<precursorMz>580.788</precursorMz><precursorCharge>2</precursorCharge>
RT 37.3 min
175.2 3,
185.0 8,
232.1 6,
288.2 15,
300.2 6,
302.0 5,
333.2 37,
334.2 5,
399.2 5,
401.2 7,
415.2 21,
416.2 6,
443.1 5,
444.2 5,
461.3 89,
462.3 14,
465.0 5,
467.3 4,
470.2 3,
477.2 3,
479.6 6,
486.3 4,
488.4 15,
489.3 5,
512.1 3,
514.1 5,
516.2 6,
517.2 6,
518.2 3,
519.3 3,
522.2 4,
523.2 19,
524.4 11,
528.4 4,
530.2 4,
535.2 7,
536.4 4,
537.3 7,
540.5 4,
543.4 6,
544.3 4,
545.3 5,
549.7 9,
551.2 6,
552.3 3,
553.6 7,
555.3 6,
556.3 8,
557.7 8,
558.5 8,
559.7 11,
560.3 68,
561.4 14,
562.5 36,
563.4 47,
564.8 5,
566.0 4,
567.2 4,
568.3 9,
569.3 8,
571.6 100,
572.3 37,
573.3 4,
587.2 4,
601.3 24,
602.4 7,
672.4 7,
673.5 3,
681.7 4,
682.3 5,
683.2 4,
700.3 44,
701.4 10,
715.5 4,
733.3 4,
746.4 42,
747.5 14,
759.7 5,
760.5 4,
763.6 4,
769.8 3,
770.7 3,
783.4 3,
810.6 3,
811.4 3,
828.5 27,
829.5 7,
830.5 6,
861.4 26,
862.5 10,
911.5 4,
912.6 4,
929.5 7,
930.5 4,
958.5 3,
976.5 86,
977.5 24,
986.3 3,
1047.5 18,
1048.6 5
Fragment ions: 175.2 is y1 +R; 232.1 is y2 +G; 333.2 is y3 +T; 461.3 is y4 +Q; 560.3 is y5 +V; 746.4 is y6 +W; 861.4 is y7 +D; 976.5 is y8 +D; 1047.5 is y9 +A; 185.0 is b2 +IA; 300.2 is b3 +D; 415.2 is b4 +D; 601.3 is b5 +W; 700.3 is b6 +V; 828.5 is b7 +Q; 929.5 is b8 +T; 444.2 is y4-NH3; 682.3 is b6-H2O; 811.4 is b7-NH3; 911.5 is b8-H2O; 571.6 is parent-H2O 2+; 416.2 is b4 isotope; 462.3 is y4 isotope; 561.4 is y5 isotope; 602.4 is b5 isotope; 701.4 is b6 isotope; 747.5 is y6 isotope; 829.5 is b7 isotope; 862.5 is y7 isotope; 930.5 is b8 isotope; 977.5 is y8 isotope; 1048.6 is y9 isotope
Peptide candidates: {"IADDWVQTGR": "99%"}
Modifications: none
Explained intensity: 61%
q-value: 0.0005

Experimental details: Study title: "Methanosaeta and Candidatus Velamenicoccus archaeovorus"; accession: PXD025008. Digested with trypsin. MS2 spectra: CID, acquired on LTQ Orbitrap Velos. Expect fragment mass errors of up to 0.5 m/z.